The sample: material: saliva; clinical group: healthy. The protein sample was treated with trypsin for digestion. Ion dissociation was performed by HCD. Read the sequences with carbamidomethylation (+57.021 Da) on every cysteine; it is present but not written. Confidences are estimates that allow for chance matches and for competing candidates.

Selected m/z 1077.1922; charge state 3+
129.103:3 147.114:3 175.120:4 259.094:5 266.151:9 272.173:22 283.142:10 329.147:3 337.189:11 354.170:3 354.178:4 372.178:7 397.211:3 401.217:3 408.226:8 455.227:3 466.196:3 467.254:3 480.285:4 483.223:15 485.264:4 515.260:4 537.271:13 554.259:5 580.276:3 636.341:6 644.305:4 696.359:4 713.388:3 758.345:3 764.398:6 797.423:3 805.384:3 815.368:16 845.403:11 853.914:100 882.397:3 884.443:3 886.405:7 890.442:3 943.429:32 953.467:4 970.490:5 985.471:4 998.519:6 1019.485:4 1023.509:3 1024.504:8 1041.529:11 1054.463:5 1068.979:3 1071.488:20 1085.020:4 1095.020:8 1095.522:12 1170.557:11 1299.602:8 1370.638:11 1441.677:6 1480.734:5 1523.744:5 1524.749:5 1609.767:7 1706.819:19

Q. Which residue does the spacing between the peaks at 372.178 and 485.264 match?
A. Observed difference: 113.086. Matching residue: leucine or isoleucine (L/I). Residue mass: 113.084.

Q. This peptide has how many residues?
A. Length: 31 residues.

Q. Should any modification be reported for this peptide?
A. Yes. To report: citrullination on R5.

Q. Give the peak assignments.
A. [(175.120, "y1"), (259.094, "b2"), (266.151, "internal-PPA"), (272.173, "y2"), (283.142, "internal-PGQ"), (329.147, "internal-AQE"), (337.189, "internal-PPAA"), (354.170, "b3-H2O"), (354.178, "internal-APGQ"), (372.178, "b3"), (401.217, "y3"), (408.226, "internal-PPAAA"), (467.254, "b4-H2O"), (483.223, "internal-PGQAE"), (485.264, "b4"), (515.260, "y4"), (537.271, "internal-PPAAAE"), (580.276, "internal-PGQAEP"), (644.305, "y5"), (696.359, "b6-NH3"), (713.388, "b6"), (758.345, "y6"), (805.384, "y16^2"), (815.368, "y7"), (845.403, "y17-NH3^2"), (853.914, "y17^2"), (886.405, "y8"), (943.429, "y9"), (953.467, "b8-NH3"), (970.490, "b8"), (1023.509, "b9-H2O"), (1024.504, "b9-NH3"), (1041.529, "b9"), (1054.463, "y10-NH3"), (1071.488, "y10"), (1095.020, "y22^2"), (1095.522, "y22^2 13C"), (1170.557, "y11"), (1299.602, "y12"), (1370.638, "y13"), (1441.677, "y14"), (1523.744, "b14"), (1524.749, "b14 13C"), (1609.767, "y16"), (1706.819, "y17")]

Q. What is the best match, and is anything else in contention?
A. EELLR(cit)AQEAPGQAEPPAAAEVQGAGNENEPR
Match confidence: 98%

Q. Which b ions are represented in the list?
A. b2, b3, b4, b6, b8, b9 and b14.

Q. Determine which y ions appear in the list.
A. y1, y2, y3, y4, y5, y6, y7, y8, y9, y10, y11, y12, y13, y14, y16, y17 and y22.